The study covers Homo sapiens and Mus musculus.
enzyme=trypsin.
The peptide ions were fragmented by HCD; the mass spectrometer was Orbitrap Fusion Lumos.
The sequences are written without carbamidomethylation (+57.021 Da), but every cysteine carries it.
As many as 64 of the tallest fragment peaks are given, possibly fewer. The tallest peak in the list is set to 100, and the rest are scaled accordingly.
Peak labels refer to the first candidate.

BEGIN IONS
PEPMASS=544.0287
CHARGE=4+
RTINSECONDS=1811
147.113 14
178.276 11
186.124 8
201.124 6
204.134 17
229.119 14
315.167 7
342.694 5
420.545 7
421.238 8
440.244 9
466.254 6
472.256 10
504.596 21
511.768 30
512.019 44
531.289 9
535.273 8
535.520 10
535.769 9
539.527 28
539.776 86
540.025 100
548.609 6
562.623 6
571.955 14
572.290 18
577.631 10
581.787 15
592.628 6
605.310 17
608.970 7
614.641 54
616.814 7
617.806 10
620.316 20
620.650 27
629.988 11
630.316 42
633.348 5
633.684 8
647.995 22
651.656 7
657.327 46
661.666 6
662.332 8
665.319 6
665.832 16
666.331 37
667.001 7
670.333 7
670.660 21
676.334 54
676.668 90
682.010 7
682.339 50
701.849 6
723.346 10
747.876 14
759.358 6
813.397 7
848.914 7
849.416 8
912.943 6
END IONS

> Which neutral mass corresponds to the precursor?
Using (m/z − 1.00728) × 4, the mass is 2172.086 Da.

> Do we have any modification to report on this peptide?
None.

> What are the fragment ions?
ion	m/z
y1	147.11
y2	204.13
y5	531.29
y6	662.33
y10 2+	616.81
y15 3+	629.99
y16 4+	511.77
b5 2+	342.69
b10 3+	466.25
b11 3+	504.60
b13 3+	571.96
b14 3+	614.64
b15 3+	657.33
b16 3+	676.33
y2-H2O	186.12
y3-NH3	315.17
b11-NH3 2+	747.88
b12-NH3 2+	813.40
b13-NH3 2+	848.91
b14-NH3 2+	912.94
precursor-H2O 4+	539.53
precursor-NH3 4+	539.78
y16 4+ M+1	512.02
precursor-NH3 4+ M+1	540.03
b13 3+ M+1	572.29
b16 3+ M+1	676.67
b13-NH3 2+ M+1	849.42

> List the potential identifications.
ERIEREQWLRDMAQQGK, confident, 99%